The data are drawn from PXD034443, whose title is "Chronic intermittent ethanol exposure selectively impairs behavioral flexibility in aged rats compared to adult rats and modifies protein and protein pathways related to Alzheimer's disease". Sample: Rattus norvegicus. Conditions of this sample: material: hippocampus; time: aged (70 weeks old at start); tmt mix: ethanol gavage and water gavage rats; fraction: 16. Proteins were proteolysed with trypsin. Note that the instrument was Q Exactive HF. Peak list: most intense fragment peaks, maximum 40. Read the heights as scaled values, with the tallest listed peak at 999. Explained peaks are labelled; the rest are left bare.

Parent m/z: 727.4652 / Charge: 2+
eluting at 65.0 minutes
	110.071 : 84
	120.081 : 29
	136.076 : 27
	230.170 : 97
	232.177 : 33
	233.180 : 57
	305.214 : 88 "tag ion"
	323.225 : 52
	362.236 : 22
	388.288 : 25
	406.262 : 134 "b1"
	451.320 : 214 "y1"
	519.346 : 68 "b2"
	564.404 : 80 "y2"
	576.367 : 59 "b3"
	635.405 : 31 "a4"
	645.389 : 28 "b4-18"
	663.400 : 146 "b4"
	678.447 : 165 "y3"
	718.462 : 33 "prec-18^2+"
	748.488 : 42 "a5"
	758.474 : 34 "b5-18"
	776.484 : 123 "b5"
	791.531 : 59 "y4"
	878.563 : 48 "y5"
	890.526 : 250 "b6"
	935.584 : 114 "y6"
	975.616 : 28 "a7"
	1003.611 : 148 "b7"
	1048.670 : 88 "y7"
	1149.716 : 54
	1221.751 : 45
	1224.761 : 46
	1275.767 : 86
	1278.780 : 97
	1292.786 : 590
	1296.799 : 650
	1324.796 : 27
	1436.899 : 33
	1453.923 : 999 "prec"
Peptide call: [TMTpro]-TLGSINIK[TMTpro], probability 99%
Modified residues: a TMTpro tag on the N-terminus and a TMTpro tag on K8
Calculated mass: 1452.9161 Da
Precursor mass error: -0.2 ppm
Share of listed intensity explained: 59%
Bonds covered: 7 of 7
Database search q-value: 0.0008
Source protein: Malonyl-CoA-acyl carrier protein transacylase (Mcat, D3ZPF2)
Neutral mass: 1452.916 Da
Order not shown by the fragments: none